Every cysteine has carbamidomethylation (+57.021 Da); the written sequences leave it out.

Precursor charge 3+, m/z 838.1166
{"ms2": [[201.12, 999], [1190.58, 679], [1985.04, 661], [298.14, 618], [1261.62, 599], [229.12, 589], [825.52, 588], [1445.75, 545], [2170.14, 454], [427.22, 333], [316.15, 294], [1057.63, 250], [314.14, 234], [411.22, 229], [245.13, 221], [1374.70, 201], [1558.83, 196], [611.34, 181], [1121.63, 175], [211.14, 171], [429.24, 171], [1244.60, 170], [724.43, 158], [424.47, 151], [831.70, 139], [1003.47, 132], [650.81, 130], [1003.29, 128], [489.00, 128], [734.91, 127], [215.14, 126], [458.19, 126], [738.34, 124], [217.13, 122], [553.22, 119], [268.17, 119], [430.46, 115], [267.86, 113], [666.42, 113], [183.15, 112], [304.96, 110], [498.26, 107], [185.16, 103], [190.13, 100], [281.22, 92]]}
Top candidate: DLSLVPSELIALASEQNSLFHTK
Conf.: 0.90
PTMs: none
Monoisotopic mass: 2511.3221 Da
Error: +2.3 ppm
Share of listed intensity explained: 59%
Cleavages seen: 9 of 22
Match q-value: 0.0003
Measured neutral mass: 2511.328 Da
Order not shown by the fragments: D1-L2, P6-L9, S14-K23
Matched peaks: 201.12 = a2; 229.12 = b2; 298.14 = b3-H2O; 314.14 = internal PSE; 316.15 = b3; 411.22 = b4-H2O; 427.22 = internal PSEL; 429.24 = b4; 611.34 = internal PSELIA; 1190.58 = y10; 1244.60 = y11-NH3; 1261.62 = y11; 1374.70 = y12; 1445.75 = y13; 1558.83 = y14; 1985.04 = y18

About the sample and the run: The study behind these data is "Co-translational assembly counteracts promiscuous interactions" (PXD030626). The origin of the sample is Saccharomyces cerevisiae. Experimental condition: material: affinity pull-down eluate. The digestion used trypsin. MS/MS acquired on Orbitrap Fusion Lumos. Fragments with a clear isotope pattern were recalculated as singly charged ions.